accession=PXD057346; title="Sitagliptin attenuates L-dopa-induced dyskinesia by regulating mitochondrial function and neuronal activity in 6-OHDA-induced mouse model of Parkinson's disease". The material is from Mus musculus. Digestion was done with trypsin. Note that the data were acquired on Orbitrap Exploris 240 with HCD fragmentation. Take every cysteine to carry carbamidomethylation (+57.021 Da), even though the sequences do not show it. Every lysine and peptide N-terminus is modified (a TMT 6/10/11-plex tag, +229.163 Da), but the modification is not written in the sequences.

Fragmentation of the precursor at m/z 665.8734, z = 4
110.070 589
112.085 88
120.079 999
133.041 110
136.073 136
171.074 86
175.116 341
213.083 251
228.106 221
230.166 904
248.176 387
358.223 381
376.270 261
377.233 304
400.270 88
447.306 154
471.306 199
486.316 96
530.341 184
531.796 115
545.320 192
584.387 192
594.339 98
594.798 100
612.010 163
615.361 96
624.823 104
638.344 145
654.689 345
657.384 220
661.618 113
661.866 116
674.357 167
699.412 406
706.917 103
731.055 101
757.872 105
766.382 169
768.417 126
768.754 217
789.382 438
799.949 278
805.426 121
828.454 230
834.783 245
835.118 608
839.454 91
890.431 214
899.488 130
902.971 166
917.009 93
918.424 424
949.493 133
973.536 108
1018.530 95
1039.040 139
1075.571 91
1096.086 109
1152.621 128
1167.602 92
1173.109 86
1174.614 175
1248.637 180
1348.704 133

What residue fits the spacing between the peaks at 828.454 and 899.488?
The separation is 71.034, consistent with alanine (A) at residue mass 71.037.

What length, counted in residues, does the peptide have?
A total of 18 residues.

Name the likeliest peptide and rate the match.
QILDEAGKVGELCAGKER
Confidence: high, 99%

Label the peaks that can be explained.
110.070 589 ?
112.085 88 immonium R-NH3
120.079 999 ?
133.041 110 immonium C(cam)
136.073 136 ?
171.074 86 ?
175.116 341 y1
213.083 251 ?
228.106 221 ?
230.166 904 cleaved tag
248.176 387 ?
358.223 381 b1
376.270 261 ?
377.233 304 ?
400.270 88 ?
447.306 154 ?
471.306 199 b2
486.316 96 internal AGK
530.341 184 ?
531.796 115 y7++
545.320 192 ?
584.387 192 b3
594.339 98 ?
594.798 100 ?
612.010 163 ?
615.361 96 ?
624.823 104 y9++
638.344 145 ?
654.689 345 y14+++
657.384 220 b8++
661.618 113 parent-NH3++++
661.866 116 parent-NH3++++ iso1
674.357 167 y10++
699.412 406 b4
706.917 103 b9++
731.055 101 ?
757.872 105 ?
766.382 169 ?
768.417 126 y17+++
768.754 217 y17+++ iso1
789.382 438 ?
799.949 278 b11++
805.426 121 ?
828.454 230 b5
834.783 245 ?
835.118 608 ?
839.454 91 ?
890.431 214 ?
899.488 130 b6
902.971 166 ?
917.009 93 y13++
918.424 424 ?
949.493 133 y6
973.536 108 ?
1018.530 95 ?
1039.040 139 y15++
1075.571 91 ?
1096.086 109 ?
1152.621 128 ?
1167.602 92 ?
1173.109 86 ?
1174.614 175 ?
1248.637 180 y9
1348.704 133 ?

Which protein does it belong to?
Vinculin (Vcl, Q64727), residues 301 to 318.